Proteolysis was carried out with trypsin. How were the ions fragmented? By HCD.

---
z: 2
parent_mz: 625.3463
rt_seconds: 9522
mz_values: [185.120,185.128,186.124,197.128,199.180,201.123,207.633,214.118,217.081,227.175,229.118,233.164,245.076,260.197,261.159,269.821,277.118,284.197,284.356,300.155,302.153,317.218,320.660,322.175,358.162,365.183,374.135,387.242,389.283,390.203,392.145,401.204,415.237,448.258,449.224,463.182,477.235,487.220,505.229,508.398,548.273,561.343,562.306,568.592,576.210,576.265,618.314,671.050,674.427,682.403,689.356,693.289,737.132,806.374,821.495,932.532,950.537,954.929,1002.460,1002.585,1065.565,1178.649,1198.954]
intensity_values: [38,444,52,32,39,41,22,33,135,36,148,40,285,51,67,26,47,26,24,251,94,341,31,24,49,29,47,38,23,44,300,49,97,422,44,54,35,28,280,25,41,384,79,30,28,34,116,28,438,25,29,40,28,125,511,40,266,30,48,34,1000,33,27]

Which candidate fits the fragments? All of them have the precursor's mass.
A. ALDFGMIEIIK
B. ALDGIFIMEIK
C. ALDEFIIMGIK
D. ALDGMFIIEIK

Option C. Match counts for b and y ions: 6 for A, 6 for B, 13 for C and 6 for D.

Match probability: 0.99
What each peak is:
b2: 185.128
int II-28: 199.180
int LD-28: 201.123
int DE-28: 217.081
int II: 227.175
int LD: 229.118
int FI-28: 233.164
int DE: 245.076
y2: 260.197
int FI: 261.159
int EF: 277.118
b3: 300.155
int IMG: 302.153
y3: 317.218
int LDE: 358.162
int DEF-18: 374.135
int EFI: 390.203
int DEF: 392.145
int IIMG: 415.237
y4: 448.258
int LDEF: 505.229
a5: 548.273
y5: 561.343
b5: 576.265
y6: 674.427
b6: 689.356
y7: 821.495
y8-18: 932.532
y8: 950.537
y9: 1065.565
y10: 1178.649